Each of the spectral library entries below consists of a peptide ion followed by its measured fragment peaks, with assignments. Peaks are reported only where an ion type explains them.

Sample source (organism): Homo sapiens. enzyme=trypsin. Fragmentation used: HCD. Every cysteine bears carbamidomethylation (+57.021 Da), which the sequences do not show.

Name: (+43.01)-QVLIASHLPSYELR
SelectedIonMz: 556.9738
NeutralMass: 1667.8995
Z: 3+
mz_values: [213.159, 225.098, 251.149, 254.113, 271.139, 288.202, 296.135, 338.181, 367.197, 384.224, 409.219, 507.772, 551.286, 586.805, 643.346, 667.340, 699.889, 749.424, 764.391, 877.476, 1014.533, 1101.567, 1172.607]
intensity_values: [5, 7, 7, 15, 27, 11, 13, 6, 7, 5, 16, 8, 9, 18, 26, 6, 21, 14, 100, 23, 8, 8, 8]
annotation: ["int(VL)", "int(SH)", "int(HL)", "b2-17", "b2", "y2", "int(ASH)", "int(SHL)", "b3-17", "b3", "int(IASH)", "y8(2+)", "y9(2+)", "y10(2+)", "y11(2+)", "y5", "y12(2+)", "y13(2+)", "y6", "y7", "y8", "y9", "y10"]
How sure: 0.99

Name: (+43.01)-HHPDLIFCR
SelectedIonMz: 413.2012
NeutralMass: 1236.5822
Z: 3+
mz_values: [213.086, 265.608, 318.129, 335.149, 463.231, 465.191, 482.217, 530.210, 595.301, 615.302, 643.294, 708.385, 823.405]
intensity_values: [10, 15, 30, 17, 4, 4, 100, 14, 28, 4, 19, 10, 7]
annotation: ["int(PD)", "b4(2+)", "b2", "y2", "int(HPDL)", "y3-17", "y3", "b4", "y4", "a5", "b5", "y5", "y6"]
How sure: 0.99

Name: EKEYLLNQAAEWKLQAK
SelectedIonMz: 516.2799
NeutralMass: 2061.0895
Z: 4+
mz_values: [129.102, 136.076, 147.113, 218.150, 228.134, 240.134, 243.109, 258.145, 314.146, 346.208, 369.178, 387.238, 459.293, 487.278, 522.796, 532.240, 577.820, 578.316, 586.823, 635.335, 643.847, 645.325, 663.335, 691.876, 758.409, 773.468, 902.510, 973.547, 1044.582]
intensity_values: [37, 41, 21, 24, 14, 39, 28, 17, 13, 12, 15, 13, 40, 23, 39, 56, 11, 26, 14, 28, 58, 100, 39, 16, 20, 33, 19, 22, 18]
annotation: ["y1-18", "Y immonium", "y1", "y2", "int(LN)", "b2-18", "int(NQ)", "b2", "int(NQA)", "y3", "b3-18", "y6(2+)", "y4", "y8(2+)", "y9(2+)", "b4-18", "y10-18(2+)", "y10-17(2+)", "y10(2+)", "y11-17(2+)", "y11(2+)", "b11(2+)", "b5", "y12-17(2+)", "b6-18", "y6", "y7", "y8", "y9"]
How sure: 0.99